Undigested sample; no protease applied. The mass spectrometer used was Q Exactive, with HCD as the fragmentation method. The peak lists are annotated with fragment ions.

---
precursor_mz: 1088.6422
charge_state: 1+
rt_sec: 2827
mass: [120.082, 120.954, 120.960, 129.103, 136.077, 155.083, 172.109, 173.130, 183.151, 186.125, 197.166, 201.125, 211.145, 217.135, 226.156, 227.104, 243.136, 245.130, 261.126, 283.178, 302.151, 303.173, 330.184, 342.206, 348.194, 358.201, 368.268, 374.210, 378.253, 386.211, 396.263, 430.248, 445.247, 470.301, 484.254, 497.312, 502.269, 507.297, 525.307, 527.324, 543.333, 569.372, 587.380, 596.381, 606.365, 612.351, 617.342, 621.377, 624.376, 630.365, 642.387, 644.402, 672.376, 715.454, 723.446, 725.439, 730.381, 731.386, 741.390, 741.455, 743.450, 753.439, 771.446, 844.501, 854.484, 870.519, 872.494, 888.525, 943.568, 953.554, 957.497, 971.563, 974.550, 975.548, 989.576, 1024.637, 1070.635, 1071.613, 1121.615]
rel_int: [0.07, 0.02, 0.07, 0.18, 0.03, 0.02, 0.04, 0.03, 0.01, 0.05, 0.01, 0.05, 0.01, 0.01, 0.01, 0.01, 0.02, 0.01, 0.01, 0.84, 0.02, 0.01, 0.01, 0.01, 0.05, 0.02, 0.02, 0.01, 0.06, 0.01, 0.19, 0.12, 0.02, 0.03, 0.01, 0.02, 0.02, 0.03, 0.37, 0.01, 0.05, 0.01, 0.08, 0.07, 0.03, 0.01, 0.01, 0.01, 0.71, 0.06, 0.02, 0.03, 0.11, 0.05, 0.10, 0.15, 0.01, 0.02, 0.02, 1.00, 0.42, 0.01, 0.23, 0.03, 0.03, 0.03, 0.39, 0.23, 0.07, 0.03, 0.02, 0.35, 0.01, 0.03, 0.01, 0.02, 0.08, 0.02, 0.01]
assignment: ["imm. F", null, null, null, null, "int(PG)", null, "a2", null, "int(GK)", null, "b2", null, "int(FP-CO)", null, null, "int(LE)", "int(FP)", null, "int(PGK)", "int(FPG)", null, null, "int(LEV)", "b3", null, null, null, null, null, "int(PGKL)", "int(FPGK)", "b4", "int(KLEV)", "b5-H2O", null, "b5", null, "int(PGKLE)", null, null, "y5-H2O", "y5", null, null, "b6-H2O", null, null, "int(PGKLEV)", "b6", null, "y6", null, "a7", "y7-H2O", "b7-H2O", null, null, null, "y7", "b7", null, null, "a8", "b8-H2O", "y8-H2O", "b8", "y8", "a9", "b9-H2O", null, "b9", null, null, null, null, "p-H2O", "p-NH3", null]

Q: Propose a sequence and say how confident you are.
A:
- SLFPGKLEVV (very high)

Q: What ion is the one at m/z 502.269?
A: Ion b5 is the peak at m/z 502.269: the first 5 residues (SLFPG), charge 1+.